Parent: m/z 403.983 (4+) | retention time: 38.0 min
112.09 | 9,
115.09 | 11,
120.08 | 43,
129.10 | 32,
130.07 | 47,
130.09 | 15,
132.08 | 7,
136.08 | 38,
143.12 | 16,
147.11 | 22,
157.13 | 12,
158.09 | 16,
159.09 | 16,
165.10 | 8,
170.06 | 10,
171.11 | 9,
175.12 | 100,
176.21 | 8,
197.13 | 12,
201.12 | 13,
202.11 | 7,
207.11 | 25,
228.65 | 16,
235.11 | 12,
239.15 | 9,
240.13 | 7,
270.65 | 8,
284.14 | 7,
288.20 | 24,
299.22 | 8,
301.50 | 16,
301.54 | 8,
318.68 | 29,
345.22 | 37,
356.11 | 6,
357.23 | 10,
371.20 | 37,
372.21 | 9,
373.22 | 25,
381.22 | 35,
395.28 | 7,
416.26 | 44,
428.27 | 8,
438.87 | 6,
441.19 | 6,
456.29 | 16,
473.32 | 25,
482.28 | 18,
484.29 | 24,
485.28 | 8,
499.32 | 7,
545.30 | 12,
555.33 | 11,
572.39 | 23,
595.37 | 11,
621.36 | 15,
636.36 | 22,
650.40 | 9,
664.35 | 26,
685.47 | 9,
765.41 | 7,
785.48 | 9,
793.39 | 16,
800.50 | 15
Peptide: VRDLAEEDLVK(cam)IR 0.75
Observed mass: 1611.903 Da
Peak assignments: 112.09 (imm R-NH3) | 120.08 (b2-NH3(2+)) | 158.09 (y1-NH3) | 175.12 (y1) | 228.65 (y3-NH3(2+)) | 239.15 (b2-NH3) | 288.20 (y2) | 371.20 (b3) | 456.29 (y3-NH3) | 473.32 (y3) | 484.29 (b4) | 555.33 (b5) | 572.39 (y4) | 685.47 (y5) | 800.50 (y6)

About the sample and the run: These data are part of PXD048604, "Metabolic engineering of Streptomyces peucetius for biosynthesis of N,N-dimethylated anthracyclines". Sample origin: Streptomyces peucetius subsp. caesius. Digestion of the proteins employed trypsin. For these measurements the instrument was Q Exactive HF and fragmentation was done by HCD.